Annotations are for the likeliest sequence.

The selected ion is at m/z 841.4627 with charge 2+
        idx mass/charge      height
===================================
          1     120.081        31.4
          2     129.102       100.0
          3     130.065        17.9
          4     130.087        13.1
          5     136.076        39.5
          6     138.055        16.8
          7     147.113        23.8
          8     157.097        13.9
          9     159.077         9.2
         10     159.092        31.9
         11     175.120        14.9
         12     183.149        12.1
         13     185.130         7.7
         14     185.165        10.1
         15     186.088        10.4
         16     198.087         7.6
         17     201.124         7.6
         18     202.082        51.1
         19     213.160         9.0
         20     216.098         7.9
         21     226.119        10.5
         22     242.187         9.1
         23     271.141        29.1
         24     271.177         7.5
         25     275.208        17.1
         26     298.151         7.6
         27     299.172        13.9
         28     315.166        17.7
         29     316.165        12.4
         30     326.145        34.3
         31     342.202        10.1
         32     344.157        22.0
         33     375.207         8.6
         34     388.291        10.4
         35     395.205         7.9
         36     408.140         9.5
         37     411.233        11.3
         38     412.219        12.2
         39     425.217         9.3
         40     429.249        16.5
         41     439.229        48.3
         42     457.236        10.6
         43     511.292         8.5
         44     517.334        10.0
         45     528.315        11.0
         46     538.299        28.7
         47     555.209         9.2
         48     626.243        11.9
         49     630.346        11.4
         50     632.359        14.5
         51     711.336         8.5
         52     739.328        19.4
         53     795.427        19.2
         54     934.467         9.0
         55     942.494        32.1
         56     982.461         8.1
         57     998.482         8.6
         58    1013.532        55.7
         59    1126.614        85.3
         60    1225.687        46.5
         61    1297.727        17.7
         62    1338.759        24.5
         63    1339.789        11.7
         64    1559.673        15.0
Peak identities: 147.113 [y1] | 275.208 [y2] | 388.291 [y3] | 517.334 [y4] | 632.359 [y5] | 795.427 [y6] | 942.494 [y7] | 1013.532 [y8] | 1126.614 [y9] | 1225.687 [y10] | 1338.759 [y11] | 159.077 [b2] | 216.098 [b3] | 344.157 [b5] | 457.236 [b6] | 129.102 [y1-H2O] | 130.087 [y1-NH3] | 198.087 [b3-H2O] | 326.145 [b5-H2O] | 439.229 [b6-H2O] | 538.299 [b7-H2O] | 429.249 [a6] | 185.130 [int. AL] | 185.165 [int. LV-CO] | 186.088 [int. GGA] | 213.160 [int. LV] | 242.187 [int. IK] | 299.172 [int. GGAL] | 408.140 [int. YDE] | 555.209 [int. FYDE] | 120.081 [imm. F] | 136.076 [imm. Y]
Interpretation: GTGGALVLAFYDEIKK (0.99)
Monoisotopic mass: 1680.9087 Da
Precursor mass error: +1.3 ppm
Explained intensity: 64%
Bonds covered: 13 of 15
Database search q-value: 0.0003
From protein: ADP/ATP translocase (M513_12527, A0A085MX83)
Protein's organism: Trichuris suis
Precursor neutral mass: 1680.911 Da
Order taken from the database: G1-T2, G4-A5

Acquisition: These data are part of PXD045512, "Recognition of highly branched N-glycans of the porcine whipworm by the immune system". Organism(s): Trichuris suis. Digestion of the proteins employed trypsin. MS used: Q Exactive.